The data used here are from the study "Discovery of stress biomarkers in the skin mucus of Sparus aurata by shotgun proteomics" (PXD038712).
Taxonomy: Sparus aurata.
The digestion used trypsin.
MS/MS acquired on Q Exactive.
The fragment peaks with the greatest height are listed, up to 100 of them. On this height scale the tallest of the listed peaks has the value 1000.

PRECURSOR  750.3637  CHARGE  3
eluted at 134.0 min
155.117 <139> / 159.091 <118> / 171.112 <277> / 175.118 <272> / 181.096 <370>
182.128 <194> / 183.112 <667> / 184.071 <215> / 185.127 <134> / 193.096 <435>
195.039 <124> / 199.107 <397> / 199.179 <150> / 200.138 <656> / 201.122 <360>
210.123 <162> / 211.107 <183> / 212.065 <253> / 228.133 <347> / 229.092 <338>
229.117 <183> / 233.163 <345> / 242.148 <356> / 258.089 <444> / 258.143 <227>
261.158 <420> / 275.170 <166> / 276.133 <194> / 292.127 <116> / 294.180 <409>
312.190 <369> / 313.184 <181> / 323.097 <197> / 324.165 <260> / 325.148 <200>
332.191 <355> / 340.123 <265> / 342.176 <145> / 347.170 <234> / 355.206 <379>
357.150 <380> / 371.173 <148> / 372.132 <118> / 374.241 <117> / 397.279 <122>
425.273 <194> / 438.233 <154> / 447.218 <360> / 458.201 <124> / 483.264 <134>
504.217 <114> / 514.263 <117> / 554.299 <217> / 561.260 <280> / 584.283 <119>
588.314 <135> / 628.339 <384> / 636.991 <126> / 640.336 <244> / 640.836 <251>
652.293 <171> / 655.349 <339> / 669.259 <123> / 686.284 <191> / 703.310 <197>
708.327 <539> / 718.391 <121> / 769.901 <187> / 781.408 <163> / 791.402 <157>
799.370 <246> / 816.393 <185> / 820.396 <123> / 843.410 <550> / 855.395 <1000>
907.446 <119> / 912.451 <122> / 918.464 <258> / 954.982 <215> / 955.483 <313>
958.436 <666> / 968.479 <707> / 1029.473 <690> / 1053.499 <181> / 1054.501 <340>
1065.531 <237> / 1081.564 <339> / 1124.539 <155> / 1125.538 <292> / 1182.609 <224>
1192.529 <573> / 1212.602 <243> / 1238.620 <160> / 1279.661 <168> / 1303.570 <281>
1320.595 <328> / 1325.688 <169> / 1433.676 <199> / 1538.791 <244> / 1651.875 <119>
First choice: NNQFQALIQYADGMTAQHAK - 99%
Modifications: none | Formula: C97H149N29O31S | Explained intensity: 31% | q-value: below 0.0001 | Taxon: Sparus aurata | Order taken from the database: Q5-A6, G13-M14, H18-K20
Fragment ions: y3 = 355.21; y4 = 483.26; y5 = 554.30; y6 = 655.35; y8 = 843.41; y9 = 958.44; y10 = 1029.47; y11 = 1192.53; y12 = 1320.60; y13 = 1433.68; b2 = 229.09; b3 = 357.15; b4 = 504.22; b6 = 703.31; b7 = 816.39; y2-H2O = 200.14; y2-NH3 = 201.12; y12-NH3 = 1303.57; y12-NH3^2 = 652.29; b2-NH3 = 212.07; b3-NH3 = 340.12; b6-NH3 = 686.28; b7-NH3 = 799.37; b8-NH3 = 912.45; internal QAL = 313.18; internal FQA = 347.17